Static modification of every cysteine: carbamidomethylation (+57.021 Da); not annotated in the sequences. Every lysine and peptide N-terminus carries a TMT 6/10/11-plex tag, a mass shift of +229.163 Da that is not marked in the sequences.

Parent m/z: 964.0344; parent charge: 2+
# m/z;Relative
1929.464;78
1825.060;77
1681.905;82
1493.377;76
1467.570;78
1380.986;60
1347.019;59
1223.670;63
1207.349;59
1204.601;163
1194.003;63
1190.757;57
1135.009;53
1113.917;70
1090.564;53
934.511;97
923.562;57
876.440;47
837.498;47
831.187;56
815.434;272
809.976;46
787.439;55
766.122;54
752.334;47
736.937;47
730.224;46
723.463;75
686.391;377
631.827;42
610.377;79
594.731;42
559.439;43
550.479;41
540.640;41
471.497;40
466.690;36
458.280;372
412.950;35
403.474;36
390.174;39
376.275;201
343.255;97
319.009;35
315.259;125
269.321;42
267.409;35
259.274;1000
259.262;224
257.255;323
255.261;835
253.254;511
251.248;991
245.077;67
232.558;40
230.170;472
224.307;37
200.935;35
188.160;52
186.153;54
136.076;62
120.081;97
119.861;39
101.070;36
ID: LDIDEFQNLYAK
P(correct): 0.99
Mods: only the fixed ones | Molecular formula: C83[13C]8H141N17[15N]2O26 | Calculated monoisotopic mass: 1926.0504 Da | Precursor error: +2.0 ppm | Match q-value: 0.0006 | Protein: Plastin-3 (MGAL_10B016256, A0A8B6C763) | Organism: Mytilus galloprovincialis | Observed mass: 1926.054 Da
Ion assignments:
| m/z | ion |
|---|---|
| 376.275 | y1 |
| 610.377 | y3 |
| 723.463 | y4 |
| 837.498 | y5 |
| 343.255 | b1 |
| 458.280 | b2 |
| 686.391 | b4 |
| 815.434 | b5 |
| 1090.564 | b7 |
| 1204.601 | b8 |
| 1223.670 | y8-H2O |
| 315.259 | a1 |
| 787.439 | a5 |
| 390.174 | int(FQN) |
| 101.070 | immonium Q |
| 120.081 | immonium F |
| 136.076 | immonium Y |
| 230.170 | intact tag |

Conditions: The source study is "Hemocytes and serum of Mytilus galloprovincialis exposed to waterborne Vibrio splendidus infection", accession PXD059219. Source species: Mytilus galloprovincialis. Digested with trypsin. The instrument was LTQ Orbitrap Elite.